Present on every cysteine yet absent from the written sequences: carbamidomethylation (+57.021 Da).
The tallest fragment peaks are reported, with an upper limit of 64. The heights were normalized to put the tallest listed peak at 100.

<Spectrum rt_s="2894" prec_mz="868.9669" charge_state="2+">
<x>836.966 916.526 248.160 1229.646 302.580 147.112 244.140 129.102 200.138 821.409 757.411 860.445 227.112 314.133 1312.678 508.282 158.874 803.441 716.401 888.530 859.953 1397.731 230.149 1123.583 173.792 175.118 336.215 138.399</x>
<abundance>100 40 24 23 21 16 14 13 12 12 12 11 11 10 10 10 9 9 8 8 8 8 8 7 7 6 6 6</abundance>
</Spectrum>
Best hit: SRPVYISLPTDM(+15.99)ITK
Conf.: 99%
Formula: C77H129N19O24S
Monoisotopic mass: 1735.9179 Da
Bonds covered: 7 of 14
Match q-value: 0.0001
Protein match: Pyruvate decarboxylase (ASPBRDRAFT_116396, A0A1L9UWP5)
Protein positions: 169-183
Taxon: Aspergillus brasiliensis
Precursor neutral mass: 1735.919 Da
Order not shown by the fragments: S1-R2, P3-I6, P9-D11, M12-I13
Explained peaks:
129.102 → y1-H2O
147.112 → y1
227.112 → b2-NH3
230.149 → y2-H2O
244.140 → b2
248.160 → y2
314.133 → internal-PTD
508.282 → y4
716.401 → b6
757.411 → y7-CH4SO
803.441 → b7
821.409 → y7
836.966 → precursor-CH4SO++
859.953 → precursor-H2O++
860.445 → precursor-NH3++
888.530 → a8
916.526 → b8
1229.646 → b11

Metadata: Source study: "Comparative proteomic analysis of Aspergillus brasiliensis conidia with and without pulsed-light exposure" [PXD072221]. The sample originates from Aspergillus brasiliensis CBS 101740. Experimental condition: strain: CBS 101740; material: conidia; treatment: untreated control; dose: 0 J/cm2. The peptides result from digestion with trypsin. Instrument of acquisition: Q Exactive HF.